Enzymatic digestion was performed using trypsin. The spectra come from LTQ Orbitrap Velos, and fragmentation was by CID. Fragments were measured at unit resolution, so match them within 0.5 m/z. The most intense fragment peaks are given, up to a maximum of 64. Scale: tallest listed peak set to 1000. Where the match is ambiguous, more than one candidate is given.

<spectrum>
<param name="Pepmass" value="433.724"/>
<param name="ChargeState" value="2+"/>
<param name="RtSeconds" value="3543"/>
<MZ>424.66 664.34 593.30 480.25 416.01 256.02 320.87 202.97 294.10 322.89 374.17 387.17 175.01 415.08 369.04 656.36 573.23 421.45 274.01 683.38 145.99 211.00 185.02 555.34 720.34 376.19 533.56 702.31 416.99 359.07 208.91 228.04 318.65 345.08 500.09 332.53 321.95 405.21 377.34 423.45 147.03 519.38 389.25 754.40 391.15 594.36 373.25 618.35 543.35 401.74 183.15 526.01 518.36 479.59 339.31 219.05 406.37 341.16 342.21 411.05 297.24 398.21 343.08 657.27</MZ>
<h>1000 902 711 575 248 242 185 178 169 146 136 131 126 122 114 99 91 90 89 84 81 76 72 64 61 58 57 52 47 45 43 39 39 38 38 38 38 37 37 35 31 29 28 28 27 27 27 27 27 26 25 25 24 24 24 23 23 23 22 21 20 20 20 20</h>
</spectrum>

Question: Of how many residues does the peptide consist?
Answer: Peptide length = 7 residues.

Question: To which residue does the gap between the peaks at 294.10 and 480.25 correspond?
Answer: A residue mass of 186.08, that of tryptophan (W), matches the observed gap of 186.15.

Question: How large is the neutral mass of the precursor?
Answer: 865.433 Da, obtained as 2 × (m/z − 1.00728).

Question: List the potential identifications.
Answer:
- DSALWFK | firm

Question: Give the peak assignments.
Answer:
424.66 p-H2O²⁺
664.34 y5
593.30 y4
480.25 y3
256.02 b3-H2O
202.97 b2
294.10 y2
387.17 b4
175.01 a2
573.23 b5
274.01 b3
185.02 b2-H2O
720.34 b6
702.31 b6-H2O
147.03 y1
594.36 y4+i

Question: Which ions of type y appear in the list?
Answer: y1, y2, y3, y4 and y5.

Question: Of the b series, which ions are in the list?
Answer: b2, b3, b4, b5 and b6.

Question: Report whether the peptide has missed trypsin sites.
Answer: Zero missed sites.

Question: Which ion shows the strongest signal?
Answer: m/z: 424.66 | Ion: p-H2O²⁺ | Description: the whole peptide after loss of water